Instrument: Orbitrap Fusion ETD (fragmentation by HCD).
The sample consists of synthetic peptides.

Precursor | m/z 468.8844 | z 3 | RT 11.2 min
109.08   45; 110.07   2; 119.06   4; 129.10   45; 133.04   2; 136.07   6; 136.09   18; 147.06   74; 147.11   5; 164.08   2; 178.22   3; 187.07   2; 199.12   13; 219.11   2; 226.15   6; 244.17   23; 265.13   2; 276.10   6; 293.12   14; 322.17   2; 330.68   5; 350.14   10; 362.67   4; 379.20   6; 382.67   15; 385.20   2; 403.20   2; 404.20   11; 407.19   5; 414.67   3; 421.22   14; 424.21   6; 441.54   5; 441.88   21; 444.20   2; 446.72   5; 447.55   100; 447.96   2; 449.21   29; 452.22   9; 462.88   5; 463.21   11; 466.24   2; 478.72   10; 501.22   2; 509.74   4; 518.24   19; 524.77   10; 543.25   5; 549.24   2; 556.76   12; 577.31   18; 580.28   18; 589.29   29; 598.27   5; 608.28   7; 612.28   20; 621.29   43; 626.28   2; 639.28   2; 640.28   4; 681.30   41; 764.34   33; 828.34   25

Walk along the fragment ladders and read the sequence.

Precursor neutral mass is 1403.631 Da (m/z 468.8844, charge state 3+).

y series, reading in from the C-terminus, initial value water plus a proton (19.018):
y1 147.11: +128.09 = K
y2 244.17: +97.06 = P
y3 404.20: +160.03 = C(+57.02)
y4 518.24: +114.04 = N
y5 681.30: +163.06 = Y
y6 828.34: +147.04 = M(+15.99)
Remaining mass between the last y ion and MH+: 576.30 = a gap, left open

We read the b series from the N-terminus, starting from a proton (1.007):
b1 164.08: +163.07 = maybe Y
b2 293.12: +129.04 = E
b3 350.14: +57.02 = G
b4 449.21: +99.07 = V
b5 577.31: +128.10 = K

What the steps support is {163.07}EGVKM[+15.9949]YNC[+57.0215]PK; they leave the rest open.

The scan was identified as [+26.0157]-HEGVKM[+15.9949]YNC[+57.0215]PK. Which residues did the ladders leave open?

Gap 163.07 -> [+26.0157]-H (163.075)
Peptide mass: 1403.633 Da (calculated).

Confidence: 0.85
Annotated peaks: parent-CH4SO^3+ (447.55); y1-H2O (129.10); y10^2+ (621.29); y5 (681.30); y6-CH4SO (764.34); b4 (449.21); y10-CH4SO^2+ (589.29); y6 (828.34); y2 (244.17); y10-H2O^2+ (612.28); y4 (518.24); a1 (136.09); b5 (577.31); y6-CH4SO^2+ (382.67); b2 (293.12); a4 (421.22); y9^2+ (556.76); parent-NH3^3+ (463.21); y3 (404.20); y7^2+ (478.72); b3 (350.14); y9-CH4SO^2+ (524.77); y2-H2O (226.15); imm. Y (136.07); y7-CH4SO^2+ (446.72); y1 (147.11); parent-H2O^3+ (462.88); b6^2+ (362.67); y6^2+ (414.67); imm. C(cam) (133.04); imm. H (110.07); b1 (164.08); a2 (265.13)